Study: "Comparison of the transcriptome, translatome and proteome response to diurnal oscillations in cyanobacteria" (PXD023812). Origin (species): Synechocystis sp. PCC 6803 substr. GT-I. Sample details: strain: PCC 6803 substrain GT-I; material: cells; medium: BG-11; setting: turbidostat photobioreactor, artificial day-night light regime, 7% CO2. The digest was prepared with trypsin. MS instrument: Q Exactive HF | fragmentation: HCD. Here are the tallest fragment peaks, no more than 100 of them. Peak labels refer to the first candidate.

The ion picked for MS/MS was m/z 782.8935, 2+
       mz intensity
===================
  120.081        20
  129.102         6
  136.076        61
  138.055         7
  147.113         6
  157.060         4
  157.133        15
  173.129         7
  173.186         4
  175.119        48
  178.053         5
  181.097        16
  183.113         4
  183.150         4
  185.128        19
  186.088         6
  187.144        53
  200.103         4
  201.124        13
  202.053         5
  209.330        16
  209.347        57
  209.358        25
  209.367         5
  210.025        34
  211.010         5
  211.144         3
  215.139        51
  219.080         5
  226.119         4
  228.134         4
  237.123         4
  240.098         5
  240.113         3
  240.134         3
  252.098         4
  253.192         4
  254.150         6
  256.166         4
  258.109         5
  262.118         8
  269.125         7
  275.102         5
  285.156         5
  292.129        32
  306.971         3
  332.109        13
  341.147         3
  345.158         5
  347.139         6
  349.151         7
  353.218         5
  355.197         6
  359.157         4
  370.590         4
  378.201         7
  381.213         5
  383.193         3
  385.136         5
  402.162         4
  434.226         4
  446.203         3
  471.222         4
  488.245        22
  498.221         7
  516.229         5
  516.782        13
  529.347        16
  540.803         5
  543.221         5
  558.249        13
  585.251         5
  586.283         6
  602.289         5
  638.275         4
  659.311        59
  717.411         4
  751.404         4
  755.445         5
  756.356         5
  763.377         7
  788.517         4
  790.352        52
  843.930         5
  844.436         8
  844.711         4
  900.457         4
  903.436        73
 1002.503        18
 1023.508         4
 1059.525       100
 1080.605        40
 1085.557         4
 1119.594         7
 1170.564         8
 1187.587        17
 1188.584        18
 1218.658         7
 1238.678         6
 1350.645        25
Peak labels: imm. Y 136.076; y1 175.119; int. QG 186.088; a2 187.144; b2 215.139; int. GNP 269.125; int. QGV 285.156; int. YQ 292.129; int. YQG 349.151; b3 378.201; y4-NH3 471.222; y4 488.245; y5 602.289; y6 659.311; y7 790.352; y8 903.436; y9 1002.503; y10 1059.525; y11-NH3 1170.564; y11 1187.587; y11 iso1 1188.584; y12 1350.645
Suggested sequence: TLYQGVLMGNPTDR (99%)
Chemical formula: C67H109N19O22S | Calculated mass: 1563.7715 Da | Precursor mass error: +0.6 ppm